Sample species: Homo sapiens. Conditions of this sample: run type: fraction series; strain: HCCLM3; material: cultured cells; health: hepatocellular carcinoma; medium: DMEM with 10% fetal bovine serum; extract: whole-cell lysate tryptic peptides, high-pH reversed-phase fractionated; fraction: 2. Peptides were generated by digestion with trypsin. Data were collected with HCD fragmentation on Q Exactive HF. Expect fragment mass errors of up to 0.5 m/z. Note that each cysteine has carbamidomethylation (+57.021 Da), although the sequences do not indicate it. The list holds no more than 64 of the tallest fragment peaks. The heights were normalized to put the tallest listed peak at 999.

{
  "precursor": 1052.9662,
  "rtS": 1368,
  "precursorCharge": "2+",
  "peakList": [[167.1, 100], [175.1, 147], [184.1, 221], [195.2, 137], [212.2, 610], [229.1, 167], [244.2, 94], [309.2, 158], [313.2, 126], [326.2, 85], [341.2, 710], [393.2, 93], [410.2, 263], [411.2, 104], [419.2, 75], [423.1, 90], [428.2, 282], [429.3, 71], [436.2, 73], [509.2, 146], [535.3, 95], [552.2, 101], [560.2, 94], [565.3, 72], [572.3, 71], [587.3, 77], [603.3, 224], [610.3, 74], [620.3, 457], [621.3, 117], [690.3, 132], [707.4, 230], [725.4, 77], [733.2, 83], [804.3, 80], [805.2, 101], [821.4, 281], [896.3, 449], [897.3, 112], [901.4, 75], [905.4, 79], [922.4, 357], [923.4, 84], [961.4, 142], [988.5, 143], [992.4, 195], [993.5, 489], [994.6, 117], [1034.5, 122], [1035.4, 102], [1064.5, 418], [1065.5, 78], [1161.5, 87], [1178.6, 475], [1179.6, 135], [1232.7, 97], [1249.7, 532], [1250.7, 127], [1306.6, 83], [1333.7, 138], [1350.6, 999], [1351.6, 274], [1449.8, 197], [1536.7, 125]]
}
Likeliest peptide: NNPNESVTANAATNSPSCTR (confident)
Modified residues: only the fixed ones
Calculated monoisotopic mass: 2103.9240 Da
Explained intensity: 64%
From protein: Selenocysteine insertion sequence-binding protein 2 (SECISBP2, Q96T21)
Position in protein: 274-293
Neutral mass: 2103.918 Da
Residues the ladder does not order: N4-E5, P16-S17, C18-T19
Matched peaks: {"y1": 175.1, "y3": 436.2, "y5": 620.3, "y6": 707.4, "y7": 821.4, "y8": 922.4, "y9": 993.5, "y10": 1064.5, "y11": 1178.6, "y12": 1249.7, "y13": 1350.6, "y14": 1449.8, "y14 2+": 725.4, "y15": 1536.7, "b2": 229.1, "b3": 326.2, "y3-NH3": 419.2, "y5-NH3": 603.3, "y6-NH3": 690.3, "y7-NH3": 804.3, "y8-NH3": 905.4, "y11-NH3": 1161.5, "y12-NH3": 1232.7, "y13-NH3": 1333.7, "b2-NH3": 212.2, "b3-NH3": 309.2, "b4-NH3": 423.1, "b5-NH3": 552.2, "y5 13C": 621.3, "y8 13C": 923.4, "y9 13C": 994.6, "y10 13C": 1065.5, "y11 13C": 1179.6, "y12 13C": 1250.7, "y13 13C": 1351.6}